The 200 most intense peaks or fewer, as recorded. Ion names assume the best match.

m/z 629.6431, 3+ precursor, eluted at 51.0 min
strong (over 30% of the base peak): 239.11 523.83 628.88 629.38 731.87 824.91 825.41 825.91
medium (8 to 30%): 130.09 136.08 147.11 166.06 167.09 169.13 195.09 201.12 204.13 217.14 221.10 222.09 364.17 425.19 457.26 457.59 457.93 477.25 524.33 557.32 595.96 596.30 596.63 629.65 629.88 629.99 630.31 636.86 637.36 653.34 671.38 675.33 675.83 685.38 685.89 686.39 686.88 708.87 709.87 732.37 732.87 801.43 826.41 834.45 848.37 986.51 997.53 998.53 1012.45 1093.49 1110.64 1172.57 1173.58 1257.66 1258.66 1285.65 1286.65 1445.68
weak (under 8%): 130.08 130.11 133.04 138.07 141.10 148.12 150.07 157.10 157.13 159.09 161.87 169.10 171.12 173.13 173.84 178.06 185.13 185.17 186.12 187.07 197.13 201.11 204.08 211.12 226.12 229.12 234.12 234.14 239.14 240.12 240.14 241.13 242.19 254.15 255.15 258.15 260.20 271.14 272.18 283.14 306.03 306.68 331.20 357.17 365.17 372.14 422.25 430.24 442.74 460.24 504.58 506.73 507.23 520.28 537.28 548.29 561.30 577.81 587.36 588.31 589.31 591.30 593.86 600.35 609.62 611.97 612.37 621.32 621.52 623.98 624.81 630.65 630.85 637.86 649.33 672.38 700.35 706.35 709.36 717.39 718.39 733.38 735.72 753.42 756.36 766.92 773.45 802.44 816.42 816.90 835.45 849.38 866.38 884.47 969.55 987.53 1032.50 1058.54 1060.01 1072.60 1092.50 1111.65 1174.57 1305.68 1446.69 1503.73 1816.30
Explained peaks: 147.11 is y1 +K, 204.13 is y2 +G, 364.17 is y3 +C[Carbamidomethyl], 477.25 is y4 +I, 848.37 is y7 +PC[Carbamidomethyl]N, 1092.50 is y9 +PF, 624.81 is y10(2+) +R, 675.33 is y11(2+) +T, 731.87 is y12(2+) +L, 824.91 is y13(2+) +W, 595.96 is y14(3+) +H, 239.11 is b2 +TH, 425.19 is b3 +W, 520.28 is b8(2+), 130.09 is y1-NH3, 186.12 is y2-H2O, 221.10 is b2-H2O, 621.32 is b5-H2O, 211.12 is a2, 629.65 is p(3+), 557.32 is internal WLTR, 133.04 is immonium C(cam), 159.09 is immonium W, 148.12 is y1+i, 240.12 is b2+i, 365.17 is y3+i, 596.30 is y14(3+)+i, 596.63 is y14(3+)+2i, 629.99 is p(3+)+i, 675.83 is y11(2+)+i, 732.37 is y12(2+)+i, 732.87 is y12(2+)+2i, 733.38 is y12(2+)+3i, 825.41 is y13(2+)+i, 825.91 is y13(2+)+2i, 826.41 is y13(2+)+3i, 849.38 is y7+i
Peptide call: THWLTRPFPC[Carbamidomethyl]NIC[Carbamidomethyl]GK, 99%
Modifications: carbamidomethylation on C10 and carbamidomethylation on C13
Calculated monoisotopic mass: 1885.9080 Da
Bonds covered: 11 of 14
From protein: Hypermethylated in cancer 2 protein (HIC2, Q96JB3)
Observed mass: 1885.907 Da
Order not fixed by the main ion series: P7-F8, P9-N11

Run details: The sample material stems from Homo sapiens. Experimental condition: strain: U2OS; treatment: untreated; time: 0 h; extract: His10-SUMO-2 conjugate purification (denaturing). Protease for the digest: trypsin. Fragmentation method: HCD.